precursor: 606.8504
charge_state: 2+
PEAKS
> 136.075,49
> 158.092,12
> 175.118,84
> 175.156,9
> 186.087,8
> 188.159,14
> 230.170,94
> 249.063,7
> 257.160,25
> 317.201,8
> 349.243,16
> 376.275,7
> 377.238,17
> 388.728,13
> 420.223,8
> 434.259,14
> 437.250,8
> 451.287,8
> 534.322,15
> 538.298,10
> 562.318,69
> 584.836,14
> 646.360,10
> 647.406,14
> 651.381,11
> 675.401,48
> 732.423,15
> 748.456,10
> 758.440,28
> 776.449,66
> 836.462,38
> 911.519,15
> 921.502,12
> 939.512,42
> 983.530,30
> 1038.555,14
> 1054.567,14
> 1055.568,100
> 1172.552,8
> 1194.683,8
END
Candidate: [TMT6plex]-FGQLTYVR
Est. probability: 99%
Close rivals: nothing close
PTMs: a TMT 6/10/11-plex tag on the N-terminus | Error: -0.2 ppm | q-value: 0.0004 | Organism: Mus musculus
Annotation: {"y1 +R": 175.118, "y3 +YV": 437.250, "y4 +T": 538.298, "y5 +L": 651.381, "y7 +GQ": 836.462, "b1 +[TMT6plex]-F": 377.238, "b2 +G": 434.259, "b3 +Q": 562.318, "b4 +L": 675.401, "b5 +T": 776.449, "b6 +Y": 939.512, "y1-NH3": 158.092, "y2-NH3": 257.160, "y3-NH3": 420.223, "b5-H2O": 758.440, "b6-H2O": 921.502, "a1": 349.243, "a3": 534.322, "a4": 647.406, "a5": 748.456, "a6": 911.519, "internal-GQ": 186.087, "Y immonium": 136.075, "tag ion": 230.170}

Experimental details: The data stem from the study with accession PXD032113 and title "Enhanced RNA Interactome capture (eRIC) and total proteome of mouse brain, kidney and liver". Biological source: Mus musculus. Ex vivo enhanced RNA interactome capture (eRIC) was used to define the RNA-bound proteomes of mouse brain, kidney and liver, comparing UV-crosslinked organ cryosections with non-crosslinked controls and with the total proteome input. The sample: strain: C57BL/6J; genotype: wild type. The proteins were cleaved with trypsin. For these measurements the instrument was Orbitrap Fusion Lumos.